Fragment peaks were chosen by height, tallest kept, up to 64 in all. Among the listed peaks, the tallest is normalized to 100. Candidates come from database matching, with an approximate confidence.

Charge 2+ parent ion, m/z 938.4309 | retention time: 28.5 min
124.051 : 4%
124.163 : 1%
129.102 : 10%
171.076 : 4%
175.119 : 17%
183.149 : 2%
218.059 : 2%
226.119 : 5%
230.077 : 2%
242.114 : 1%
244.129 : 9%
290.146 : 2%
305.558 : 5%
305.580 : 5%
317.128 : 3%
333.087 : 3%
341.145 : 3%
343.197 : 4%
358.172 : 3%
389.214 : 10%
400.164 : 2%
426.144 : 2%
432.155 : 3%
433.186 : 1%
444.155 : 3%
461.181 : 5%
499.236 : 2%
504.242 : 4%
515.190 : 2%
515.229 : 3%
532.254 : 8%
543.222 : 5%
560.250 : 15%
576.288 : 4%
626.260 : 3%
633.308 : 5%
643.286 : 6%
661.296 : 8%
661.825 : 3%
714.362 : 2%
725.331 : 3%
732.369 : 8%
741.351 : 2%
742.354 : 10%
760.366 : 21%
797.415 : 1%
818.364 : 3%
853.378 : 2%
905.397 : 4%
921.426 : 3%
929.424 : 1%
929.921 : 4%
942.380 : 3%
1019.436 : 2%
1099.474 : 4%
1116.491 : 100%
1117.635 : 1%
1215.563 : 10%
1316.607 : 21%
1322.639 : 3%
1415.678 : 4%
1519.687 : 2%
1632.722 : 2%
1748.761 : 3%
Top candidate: KDNCVTVPNSGQEDVDR (99%)
Elemental formula: C74H122N24O31S
Monoisotopic mass: 1874.8429 Da
Share of listed intensity explained: 79%
Bonds covered: 13 of 16
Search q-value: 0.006
Interpreted peaks: 175.119 y1 | 218.059 internal NC | 226.119 b2-H2O | 230.077 internal DN | 244.129 b2 | 290.146 y2 | 317.128 internal NCV | 333.087 internal DNC | 341.145 b3-NH3 | 358.172 b3 | 389.214 y3 | 432.155 internal DNCV | 433.186 a4 | 444.155 b4-NH3 | 461.181 b4 | 504.242 y4 | 532.254 a5 | 543.222 b5-NH3 | 560.250 b5 | 633.308 a6 | 643.286 b6-H2O | 661.296 b6 | 732.369 a7 | 742.354 b7-H2O | 760.366 b7 | 818.364 y7 | 905.397 y8 | 929.424 parent-H2O²⁺ | 929.921 parent-NH3²⁺ | 1019.436 y9 | 1099.474 y10-NH3 | 1116.491 y10 | 1215.563 y11 | 1316.607 y12 | 1415.678 y13 | 1632.722 y15

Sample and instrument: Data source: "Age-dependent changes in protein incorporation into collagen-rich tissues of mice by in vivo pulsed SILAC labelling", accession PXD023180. This sample is of Mus musculus origin. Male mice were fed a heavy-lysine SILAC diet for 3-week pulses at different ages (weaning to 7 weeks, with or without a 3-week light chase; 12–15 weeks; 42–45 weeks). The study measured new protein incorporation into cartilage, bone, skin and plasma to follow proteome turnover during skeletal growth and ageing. Experimental condition: treatment: pulsed SILAC heavy lysine diet. The peptides come from proteins digested with trypsin. Fragmentation | HCD.